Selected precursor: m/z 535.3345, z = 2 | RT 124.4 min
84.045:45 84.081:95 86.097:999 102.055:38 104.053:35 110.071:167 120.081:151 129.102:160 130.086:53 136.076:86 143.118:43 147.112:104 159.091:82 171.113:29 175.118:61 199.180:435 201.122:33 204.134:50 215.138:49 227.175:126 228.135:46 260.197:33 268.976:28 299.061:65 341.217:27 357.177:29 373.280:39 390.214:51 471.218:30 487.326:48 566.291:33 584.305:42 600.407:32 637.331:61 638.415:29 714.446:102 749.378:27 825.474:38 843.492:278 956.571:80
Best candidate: LLENLNLLK [near certain]
Precursor error: +0.1 ppm
Share of listed intensity explained: 72%
Cleavages seen: 8 of 8
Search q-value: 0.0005
Protein's organism: Saccharomyces cerevisiae
Observed mass: 1068.654 Da
Stretches of unproven order: none
Assignments:
86.097	L/I immonium
199.180	a2+
843.492	y7+
129.102	y1-H2O+
227.175	b2+
147.112	y1+
714.446	y6+
84.081	K-NH3 immonium
956.571	y8+
130.086	y1-NH3+
487.326	y4+
228.135	internal-NL
84.045	E-H2O immonium
373.280	y3+
825.474	y7-H2O+
102.055	E immonium
260.197	y2+
600.407	y5+
471.218	internal-ENLN
357.177	internal-LEN
341.217	internal-LNL

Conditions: This sample is of Saccharomyces cerevisiae origin. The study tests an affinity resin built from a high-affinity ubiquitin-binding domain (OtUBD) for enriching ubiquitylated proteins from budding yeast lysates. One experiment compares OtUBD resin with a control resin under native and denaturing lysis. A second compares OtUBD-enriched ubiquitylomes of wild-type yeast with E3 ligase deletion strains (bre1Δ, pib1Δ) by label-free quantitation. Recorded for this sample: material: whole cell lysate, affinity pulldown eluate; medium: YPD; time: mid-exponential phase. Digestion was done with trypsin. Spectra were acquired on Q Exactive.